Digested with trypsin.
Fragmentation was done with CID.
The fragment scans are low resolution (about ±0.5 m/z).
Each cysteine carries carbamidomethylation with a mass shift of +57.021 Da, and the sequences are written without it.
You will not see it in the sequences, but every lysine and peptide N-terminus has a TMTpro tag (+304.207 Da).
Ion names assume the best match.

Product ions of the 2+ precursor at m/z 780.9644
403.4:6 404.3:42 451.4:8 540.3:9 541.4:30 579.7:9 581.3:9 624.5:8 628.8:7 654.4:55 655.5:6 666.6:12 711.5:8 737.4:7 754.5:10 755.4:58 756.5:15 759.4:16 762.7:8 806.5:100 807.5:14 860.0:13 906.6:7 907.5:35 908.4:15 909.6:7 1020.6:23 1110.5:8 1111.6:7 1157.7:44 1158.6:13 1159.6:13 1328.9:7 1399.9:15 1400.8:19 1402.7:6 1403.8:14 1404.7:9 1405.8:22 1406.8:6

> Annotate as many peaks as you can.
451.4 y1, 806.5 y4, 907.5 y5, 1020.6 y6, 1157.7 y7, 404.3 b1, 541.4 b2, 654.4 b3, 755.4 b4, 1110.5 b7, 737.4 b4-H2O, 655.5 b3 isotope, 756.5 b4 isotope, 807.5 y4 isotope, 908.4 y5 isotope, 1111.6 b7 isotope, 1158.6 y7 isotope

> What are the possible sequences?
VHLTPEEK
Reliability: secure, 99%